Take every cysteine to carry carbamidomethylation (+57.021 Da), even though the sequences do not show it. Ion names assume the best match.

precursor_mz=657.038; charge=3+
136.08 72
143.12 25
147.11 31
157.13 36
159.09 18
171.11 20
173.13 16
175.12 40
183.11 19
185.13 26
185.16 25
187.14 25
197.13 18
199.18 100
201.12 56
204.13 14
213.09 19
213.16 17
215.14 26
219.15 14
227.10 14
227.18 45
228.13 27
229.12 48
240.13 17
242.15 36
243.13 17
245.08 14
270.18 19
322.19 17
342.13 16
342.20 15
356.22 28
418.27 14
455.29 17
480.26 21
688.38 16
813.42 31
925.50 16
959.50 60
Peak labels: y1 (147.11), a2 (199.18), y4-NH3^2 (201.12), b2 (227.18), int(AGV) (228.13), int(IAG) (242.15), int(PDE) (342.13), int(IEV) (342.20), b3 (356.22), y4 (418.27), b4 (455.29), y9^2 (480.26), y9 (959.50)
Ranking:
- LIEVIAGVNTPDETVSAIK (90%)
Formula: C87H149N21O30
Theoretical neutral mass: 1968.0779 Da
Explained intensity: 42%
Cleavages seen: 6 of 18
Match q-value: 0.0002
Stretches of unproven order: I5-T10, P11-V15, S16-I18

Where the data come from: Sample: Roseburia intestinalis L1-82. The study asks how the gut Firmicute Roseburia intestinalis degrades dietary β-mannans. Cultures grown on YCFA with glucose or acetylated galactoglucomannan (AcGGM) as sole carbon source were compared by label-free proteomics of gel-fractionated proteins. Conditions of this sample: strain: L1-82; genome: PRJNA30005; medium: YCFA with 0.5% glucose; time: mid-exponential phase. Proteins were cut into peptides with trypsin. MS instrument: Q Exactive | fragmentation: HCD.